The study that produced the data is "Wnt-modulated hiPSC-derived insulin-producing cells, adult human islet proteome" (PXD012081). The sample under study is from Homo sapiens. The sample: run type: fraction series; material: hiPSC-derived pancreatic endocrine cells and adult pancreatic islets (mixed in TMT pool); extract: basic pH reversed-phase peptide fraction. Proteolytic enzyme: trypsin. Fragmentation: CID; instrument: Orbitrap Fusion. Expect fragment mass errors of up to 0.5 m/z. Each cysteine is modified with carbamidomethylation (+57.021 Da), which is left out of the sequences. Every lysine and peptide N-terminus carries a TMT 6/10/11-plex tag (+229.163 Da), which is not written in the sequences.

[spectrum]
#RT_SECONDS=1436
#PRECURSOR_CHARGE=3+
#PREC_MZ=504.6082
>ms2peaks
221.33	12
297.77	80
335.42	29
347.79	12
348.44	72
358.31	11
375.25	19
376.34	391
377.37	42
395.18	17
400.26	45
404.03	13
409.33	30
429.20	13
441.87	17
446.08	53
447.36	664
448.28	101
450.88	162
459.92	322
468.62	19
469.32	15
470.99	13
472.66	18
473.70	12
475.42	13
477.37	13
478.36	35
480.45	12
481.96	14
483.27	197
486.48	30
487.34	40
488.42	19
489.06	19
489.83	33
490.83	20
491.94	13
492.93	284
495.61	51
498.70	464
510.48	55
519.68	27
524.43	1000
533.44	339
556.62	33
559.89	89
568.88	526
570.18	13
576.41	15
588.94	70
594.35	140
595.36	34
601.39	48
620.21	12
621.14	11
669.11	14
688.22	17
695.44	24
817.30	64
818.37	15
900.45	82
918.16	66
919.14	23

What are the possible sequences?
QGGESETFAK (very high, 99%)

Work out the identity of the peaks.
524.43 is b8-H2O++, 447.36 is y2+, 568.88 is b9++, 498.70 is precursor-H2O+++, 376.34 is y1+, 533.44 is b8++, 459.92 is b7++, 450.88 is b7-H2O++, 594.35 is y3+, 448.28 is y2+ isotope, 559.89 is b9-H2O++, 900.45 is b7-H2O+, 297.77 is y3++, 348.44 is y4++, 817.30 is b6+, 601.39 is b4+, 400.26 is b6-H2O++, 377.37 is y1+ isotope, 595.36 is y3+ isotope, 409.33 is b6++, 695.44 is y4+, 818.37 is b6+ isotope